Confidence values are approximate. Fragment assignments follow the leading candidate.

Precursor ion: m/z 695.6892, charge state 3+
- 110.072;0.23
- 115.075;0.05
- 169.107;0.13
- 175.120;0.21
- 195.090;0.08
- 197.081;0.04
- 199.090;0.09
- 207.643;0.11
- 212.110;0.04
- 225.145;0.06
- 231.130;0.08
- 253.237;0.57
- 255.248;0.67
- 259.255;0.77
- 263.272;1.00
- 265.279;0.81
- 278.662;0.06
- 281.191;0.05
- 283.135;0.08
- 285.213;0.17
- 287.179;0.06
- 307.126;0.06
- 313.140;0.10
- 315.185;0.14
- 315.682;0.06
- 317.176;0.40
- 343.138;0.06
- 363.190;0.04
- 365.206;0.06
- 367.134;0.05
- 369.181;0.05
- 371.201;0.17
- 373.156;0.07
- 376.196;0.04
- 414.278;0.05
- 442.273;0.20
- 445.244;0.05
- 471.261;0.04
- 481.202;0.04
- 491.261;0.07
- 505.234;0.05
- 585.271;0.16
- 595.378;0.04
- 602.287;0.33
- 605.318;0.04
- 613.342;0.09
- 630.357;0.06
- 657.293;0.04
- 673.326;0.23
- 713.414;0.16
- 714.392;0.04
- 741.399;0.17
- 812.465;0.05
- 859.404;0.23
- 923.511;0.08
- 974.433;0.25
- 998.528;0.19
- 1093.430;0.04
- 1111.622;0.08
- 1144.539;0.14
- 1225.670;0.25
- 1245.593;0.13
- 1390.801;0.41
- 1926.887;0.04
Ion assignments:
602.287 y5
974.433 y8
859.404 y7
110.072 H immonium
673.326 y6
175.120 y1
442.273 b1
998.528 b7
741.399 b4
371.201 b4²⁺
585.271 y5-NH3
1144.539 y10
1245.593 y11
613.342 b3
1111.622 b8
923.511 b6-H2O
491.261 b7-NH3²⁺
278.662 b2²⁺
505.234 y4
414.278 a1
605.318 b9-NH3²⁺
376.196 y3
471.261 b6²⁺
Leading candidate: (tmtpro)-HNGQVTGIDWAPESNR (confidence 99%)
Modified residues: a TMTpro tag on the N-terminus | Theoretical neutral mass: 2084.0360 Da | Precursor mass error: +4.7 ppm | Intensity explained: 31% | Bond coverage: 14 of 15 | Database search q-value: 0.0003 | Precursor neutral mass: 2084.046 Da | Termini: one end was not made by the enzyme

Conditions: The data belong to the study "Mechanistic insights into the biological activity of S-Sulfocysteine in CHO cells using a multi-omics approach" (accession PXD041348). The biological source of the sample is Cricetulus griseus. Experimental condition: run type: fraction series; strain: CHO-K1 GS; material: cells; extract: tryptic peptides, high pH reversed-phase fraction; fraction: fraction 2. The protease here was trypsin. Spectra from timsTOF Pro.